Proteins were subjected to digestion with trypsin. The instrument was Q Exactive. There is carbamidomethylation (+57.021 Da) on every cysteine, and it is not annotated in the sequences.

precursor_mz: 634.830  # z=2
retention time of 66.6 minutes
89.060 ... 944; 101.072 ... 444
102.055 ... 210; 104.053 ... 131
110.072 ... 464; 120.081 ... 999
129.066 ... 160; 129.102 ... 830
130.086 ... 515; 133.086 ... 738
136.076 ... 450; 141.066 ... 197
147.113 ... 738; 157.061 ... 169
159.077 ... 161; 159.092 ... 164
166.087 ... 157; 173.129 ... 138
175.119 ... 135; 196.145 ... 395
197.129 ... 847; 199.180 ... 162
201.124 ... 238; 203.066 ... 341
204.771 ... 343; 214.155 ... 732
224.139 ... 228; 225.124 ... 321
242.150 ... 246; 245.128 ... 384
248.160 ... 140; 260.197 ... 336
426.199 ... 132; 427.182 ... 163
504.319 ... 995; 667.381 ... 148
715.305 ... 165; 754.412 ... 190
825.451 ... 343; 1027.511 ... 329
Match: QLSDASYPFIK
Match confidence: uncertain, 50%
Competing matches: QLSDASYPFLK, uncertain, 50%
Leucine and isoleucine cannot be told apart here.
Measured neutral mass: 1267.645 Da
Peak identities, taking the likeliest candidate: 120.08 is imm(F), 504.32 is y(4), 129.10 is y(1)-H2O, 147.11 is y(1), 214.16 is a(2), 130.09 is y(1)-NH3, 136.08 is imm(Y), 101.07 is a(1), 245.13 is internal PF, 825.45 is y(7), 203.07 is internal SD, 260.20 is y(2), 1027.51 is y(9), 225.12 is b(2)-NH3, 242.15 is b(2), 201.12 is internal LS, 224.14 is b(2)-H2O, 141.07 is internal AS-H2O, 754.41 is y(6), 427.18 is b(4)-NH3, 159.08 is internal AS, 667.38 is y(5), 173.13 is internal LS-CO, 426.20 is b(4)-H2O